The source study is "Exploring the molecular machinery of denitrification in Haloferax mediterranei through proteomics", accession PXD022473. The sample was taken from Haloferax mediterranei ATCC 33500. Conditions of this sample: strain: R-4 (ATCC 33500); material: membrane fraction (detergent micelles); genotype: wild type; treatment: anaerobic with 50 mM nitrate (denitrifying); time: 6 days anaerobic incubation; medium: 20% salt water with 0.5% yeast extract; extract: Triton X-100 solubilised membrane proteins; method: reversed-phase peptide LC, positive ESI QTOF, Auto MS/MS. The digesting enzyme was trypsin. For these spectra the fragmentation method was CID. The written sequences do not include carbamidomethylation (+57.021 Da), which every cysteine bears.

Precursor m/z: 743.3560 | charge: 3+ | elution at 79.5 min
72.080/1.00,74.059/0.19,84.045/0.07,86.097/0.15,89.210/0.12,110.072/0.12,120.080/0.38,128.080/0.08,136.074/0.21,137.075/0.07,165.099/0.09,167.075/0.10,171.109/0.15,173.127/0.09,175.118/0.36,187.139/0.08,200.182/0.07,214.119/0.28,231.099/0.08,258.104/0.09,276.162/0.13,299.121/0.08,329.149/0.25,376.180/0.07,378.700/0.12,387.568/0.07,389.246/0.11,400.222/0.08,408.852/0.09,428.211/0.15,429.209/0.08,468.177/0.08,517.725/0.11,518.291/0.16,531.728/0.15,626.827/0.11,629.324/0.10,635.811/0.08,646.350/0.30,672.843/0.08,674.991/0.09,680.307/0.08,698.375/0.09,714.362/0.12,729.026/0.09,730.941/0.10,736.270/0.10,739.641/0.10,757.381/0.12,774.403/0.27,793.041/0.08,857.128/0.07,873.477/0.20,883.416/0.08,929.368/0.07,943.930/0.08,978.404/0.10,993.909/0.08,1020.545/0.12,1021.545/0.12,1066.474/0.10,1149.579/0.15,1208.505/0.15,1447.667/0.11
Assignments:
175.118  y1
276.162  y2
389.246  y3
518.291  y4
646.350  y5
774.403  y6
873.477  y7
1020.545  y8
1149.579  y9
214.119  b2
329.149  b3
428.211  b4
978.404  b10
1208.505  b12
629.324  y5-NH3
757.381  y6-NH3
378.700  y6-H2O²⁺
72.080  imm V
74.059  imm T
84.045  imm E-H2O
86.097  imm L/I
120.080  imm F
136.074  imm Y
1021.545  y8 isotope
Sequences that fit:
1. VNDVGGDSAYTEFVQQELTR (99%)
PTMs: none
Elemental formula: C95H146N26O36
Calculated mass: 2227.0393 Da
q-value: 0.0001
Species: Haloferax mediterranei